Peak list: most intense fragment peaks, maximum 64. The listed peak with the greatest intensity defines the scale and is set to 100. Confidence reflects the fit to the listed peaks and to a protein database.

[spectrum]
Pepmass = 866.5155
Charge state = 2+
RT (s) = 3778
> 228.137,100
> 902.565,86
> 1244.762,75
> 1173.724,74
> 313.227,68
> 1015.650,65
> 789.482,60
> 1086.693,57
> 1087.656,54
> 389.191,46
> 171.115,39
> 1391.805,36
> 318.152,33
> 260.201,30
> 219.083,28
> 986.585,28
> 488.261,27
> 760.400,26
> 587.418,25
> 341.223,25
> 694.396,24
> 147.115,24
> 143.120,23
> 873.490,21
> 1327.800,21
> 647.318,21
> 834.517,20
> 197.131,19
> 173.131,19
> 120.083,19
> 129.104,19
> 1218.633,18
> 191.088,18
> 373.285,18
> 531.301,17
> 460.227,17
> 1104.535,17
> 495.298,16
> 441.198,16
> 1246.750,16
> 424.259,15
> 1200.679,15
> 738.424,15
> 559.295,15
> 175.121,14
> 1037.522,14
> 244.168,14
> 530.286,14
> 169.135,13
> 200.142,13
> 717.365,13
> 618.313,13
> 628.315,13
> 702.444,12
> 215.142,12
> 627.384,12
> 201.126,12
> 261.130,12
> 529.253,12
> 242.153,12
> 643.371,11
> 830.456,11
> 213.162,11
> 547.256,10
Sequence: VAGLM[+15.9949]ASAIISDTLLLK (confidence 99%)
Mods: oxidation on M5
Theoretical neutral mass: 1730.9852 Da
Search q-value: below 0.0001
Protein's organism: Leuconostoc gasicomitatum
Observed mass: 1731.016 Da
Residues whose order the peaks leave open: V1-A2, T13-L14
Fragment ions: 228.137 b3; 902.565 y8; 1244.762 y12; 1173.724 y11; 313.227 a4; 1015.650 y9; 789.482 y7; 1086.693 y10; 389.191 int. AGLM[+15.9949]; 171.115 b2; 1391.805 y13; 318.152 int. GLM[+15.9949]; 260.201 y2; 219.083 int. M[+15.9949]A; 488.261 b5; 587.418 y5; 341.223 b4; 147.115 y1; 143.120 a2; 1327.800 y13-CH4SO; 834.517 parent-CH4SO^2; 197.131 int. TL-H2O; 173.131 int. IS-CO; 129.104 y1-H2O; 191.088 int. M[+15.9949]A-CO; 373.285 y3; 531.301 a6; 495.298 b6-CH4SO; 424.259 b5-CH4SO; 559.295 b6; 200.142 a3; 717.365 b8; 628.315 b7-H2O; 702.444 y6; 215.142 int. TL; 201.126 int. IS; 261.130 int. LM[+15.9949]; 242.153 int. AGL; 830.456 b9

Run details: Recorded for this sample: material: bacterial cells; medium: meat simulation medium; time: exponential growth phase. Protease for the digest: trypsin. Peptides were fragmented with HCD and the spectra were recorded on Q Exactive HF-X.